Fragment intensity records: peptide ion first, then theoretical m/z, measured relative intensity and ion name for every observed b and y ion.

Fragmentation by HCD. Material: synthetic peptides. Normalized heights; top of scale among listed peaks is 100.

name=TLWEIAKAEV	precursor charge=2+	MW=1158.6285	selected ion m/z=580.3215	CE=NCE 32
(118.086 31) [y(1)]
(215.139 75) [b(2)]
(247.129 7) [y(2)]
(401.218 26) [b(3)]
(446.261 66) [y(4)]
(473.256 13) [y(8)(2+)]
(517.298 93) [y(5)]
(530.261 30) [b(4)]
(630.382 100) [y(6)]
(643.345 19) [b(5)]
(759.425 84) [y(7)]
(913.514 14) [b(8)]
(945.504 71) [y(8)]
(1042.557 11) [b(9)]
$$$$

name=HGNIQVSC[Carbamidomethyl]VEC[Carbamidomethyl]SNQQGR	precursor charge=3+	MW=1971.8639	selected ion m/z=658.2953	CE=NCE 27
(175.119 8) [y(1)]
(195.088 3) [b(2)]
(232.140 42) [y(2)]
(275.640 30) [b(5)(2+)]
(301.654 3) [y(5)(2+)]
(309.131 7) [b(3)]
(325.174 59) [b(6)(2+)]
(345.170 3) [y(6)(2+)]
(360.199 37) [y(3)]
(368.690 24) [b(7)(2+)]
(422.215 24) [b(4)]
(425.185 21) [y(7)(2+)]
(448.706 7) [b(8)(2+)]
(488.258 22) [y(4)]
(489.707 5) [y(8)(2+)]
(498.240 9) [b(9)(2+)]
(539.241 7) [y(9)(2+)]
(550.273 74) [b(5)]
(562.761 7) [b(10)(2+)]
(602.300 34) [y(5)]
(619.256 5) [y(10)(2+)]
(649.342 78) [b(6)]
(662.772 4) [y(11)(2+)]
(689.333 64) [y(6)]
(736.374 25) [b(7)]
(807.343 8) [b(14)(2+)]
(832.878 1) [y(14)(2+)]
(849.363 100) [y(7)]
(871.373 3) [b(15)(2+)]
(896.404 47) [b(8)]
(978.406 91) [y(8)]
(995.473 29) [b(9)]
(1077.474 25) [y(9)]
(1124.515 24) [b(10)]
(1237.505 9) [y(10)]
(1284.546 3) [b(11)]
(1324.537 11) [y(11)]
$$$$

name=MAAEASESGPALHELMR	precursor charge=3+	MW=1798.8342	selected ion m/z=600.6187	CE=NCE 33
(175.119 29) [y(1)]
(203.085 100) [b(2)]
(274.122 61) [b(3)]
(306.159 10) [y(2)]
(399.718 6) [y(6)(2+)]
(403.165 12) [b(4)]
(419.243 24) [y(3)]
(474.202 3) [b(5)]
(483.763 37) [y(8)(2+)]
(512.274 43) [y(9)(2+)]
(548.286 31) [y(4)]
(555.790 63) [y(10)(2+)]
(620.311 22) [y(11)(2+)]
(663.827 62) [y(12)(2+)]
(685.345 73) [y(5)]
(699.346 58) [y(13)(2+)]
(763.867 19) [y(14)(2+)]
(798.429 31) [y(6)]
(799.386 36) [y(15)(2+)]
(834.904 14) [y(16)(2+)]
(869.466 11) [y(7)]
(966.519 45) [y(8)]
(1023.540 41) [y(9)]
(1110.572 40) [y(10)]
(1239.615 14) [y(11)]
(1326.647 8) [y(12)]
(1397.684 4) [y(13)]
$$$$

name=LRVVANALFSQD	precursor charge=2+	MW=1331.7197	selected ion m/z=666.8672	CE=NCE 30
(134.045 13) [y(1)]
(262.103 28) [y(2)]
(349.135 27) [y(3)]
(362.727 18) [b(7)(2+)]
(419.269 5) [b(8)(2+)]
(468.329 8) [b(4)]
(496.204 7) [y(4)]
(536.319 5) [b(10)(2+)]
(653.409 10) [b(6)]
(724.446 50) [b(7)]
(837.531 100) [b(8)]
(984.599 73) [b(9)]
(1071.631 22) [b(10)]
$$$$